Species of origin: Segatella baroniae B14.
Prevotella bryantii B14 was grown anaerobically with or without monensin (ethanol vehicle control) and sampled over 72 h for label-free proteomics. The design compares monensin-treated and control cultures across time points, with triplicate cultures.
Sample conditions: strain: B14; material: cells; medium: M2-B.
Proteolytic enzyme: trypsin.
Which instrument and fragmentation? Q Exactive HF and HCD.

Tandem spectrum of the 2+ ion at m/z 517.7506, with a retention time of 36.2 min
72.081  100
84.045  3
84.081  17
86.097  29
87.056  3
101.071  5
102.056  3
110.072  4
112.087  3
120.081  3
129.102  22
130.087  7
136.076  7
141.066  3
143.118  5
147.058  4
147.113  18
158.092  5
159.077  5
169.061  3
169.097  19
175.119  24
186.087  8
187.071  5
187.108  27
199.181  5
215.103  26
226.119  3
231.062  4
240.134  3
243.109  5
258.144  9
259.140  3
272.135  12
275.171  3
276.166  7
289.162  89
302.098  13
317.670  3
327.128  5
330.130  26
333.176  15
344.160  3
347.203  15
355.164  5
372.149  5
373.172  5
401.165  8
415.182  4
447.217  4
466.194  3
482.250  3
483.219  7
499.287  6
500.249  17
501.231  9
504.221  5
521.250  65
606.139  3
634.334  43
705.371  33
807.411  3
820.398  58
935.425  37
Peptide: VDDALC[Propionamide]ATR, probable
Molecular formula: C41H71N13O16S
Bond coverage: 8 of 8
Protein: Chaperonin GroEL (groL, D8DZI6)
Position in protein: 396-404
Taxon: Segatella baroniae
Order not shown by the fragments: none
Marked peaks:
y1 175.119
y2 276.166
y3 347.203
y4 521.250
y5 634.334
y5^2+ 317.670
y6 705.371
y7 820.398
y8 935.425
b2 215.103
b3 330.130
b4 401.165
y1-NH3 158.092
y2-NH3 259.140
y4-NH3 504.221
a2 187.108
a4 373.172
int DA-CO 159.077
int DA 187.071
int DD 231.062
int DDA 302.098
int DDAL 415.182
immonium V 72.081
immonium L/I 86.097
immonium R-NH3 112.087